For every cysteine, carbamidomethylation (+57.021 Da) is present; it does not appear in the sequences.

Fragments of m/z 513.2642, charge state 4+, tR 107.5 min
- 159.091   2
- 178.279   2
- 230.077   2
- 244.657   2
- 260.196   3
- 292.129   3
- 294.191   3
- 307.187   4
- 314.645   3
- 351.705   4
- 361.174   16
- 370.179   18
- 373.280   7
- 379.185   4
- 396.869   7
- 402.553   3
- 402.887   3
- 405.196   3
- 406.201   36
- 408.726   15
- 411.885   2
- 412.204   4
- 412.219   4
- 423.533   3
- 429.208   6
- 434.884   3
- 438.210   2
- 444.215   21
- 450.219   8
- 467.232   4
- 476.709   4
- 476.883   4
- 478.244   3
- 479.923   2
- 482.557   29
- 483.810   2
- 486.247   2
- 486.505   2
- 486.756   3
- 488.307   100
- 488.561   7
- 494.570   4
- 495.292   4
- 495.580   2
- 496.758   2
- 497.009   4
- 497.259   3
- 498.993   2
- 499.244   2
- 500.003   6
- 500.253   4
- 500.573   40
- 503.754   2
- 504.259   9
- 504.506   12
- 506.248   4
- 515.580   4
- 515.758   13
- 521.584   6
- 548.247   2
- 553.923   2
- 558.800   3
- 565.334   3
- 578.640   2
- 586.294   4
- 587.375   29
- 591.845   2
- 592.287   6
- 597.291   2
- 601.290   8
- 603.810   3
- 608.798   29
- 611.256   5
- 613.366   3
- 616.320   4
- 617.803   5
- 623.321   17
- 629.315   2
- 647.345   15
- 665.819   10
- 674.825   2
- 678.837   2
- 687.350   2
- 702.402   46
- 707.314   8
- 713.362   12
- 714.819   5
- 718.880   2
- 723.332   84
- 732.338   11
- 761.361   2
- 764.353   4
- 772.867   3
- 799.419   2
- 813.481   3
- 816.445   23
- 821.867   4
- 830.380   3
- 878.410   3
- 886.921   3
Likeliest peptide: ETAHW[Trp->Kynurenin]KPPPWNDVDILK (very weak)
Fragment assignments:
159.091 imm W
230.077 int. ND
244.657 y4++
260.196 y2
294.191 y5++
351.705 y6++
370.179 b6-H2O++
373.280 y3
379.185 b6++
408.726 y7++
412.204 b10+++
450.219 b11+++
467.232 b8-H2O++
478.244 int. PPPW
488.307 y4
488.561 b12+++
515.758 b9-H2O++
521.584 b13+++
587.375 y5
592.287 int. PPPWN
608.798 b10-H2O++
611.256 b5-H2O
617.803 b10++
647.345 y11++
665.819 b11-H2O++
674.825 b11++
702.402 y6
707.314 int. PPPWND
723.332 b12-H2O++
732.338 b12++
772.867 b13-H2O++
799.419 y7-NH3
816.445 y7
830.380 b14-H2O++
886.921 b15-H2O++

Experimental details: Origin (species): Mus musculus. Synaptosomes cross-linked with 1 mM DSSO, urea denaturation, DTT/iodoacetamide, Lys-C and trypsin digestion, C18 desalting, SCX fractionation; C18 reversed-phase LC, Orbitrap Fusion CID-MS2-MS3-ETD-MS2. Proteins were digested with trypsin. The mass spectrometer used was LTQ Orbitrap, with CID as the fragmentation method.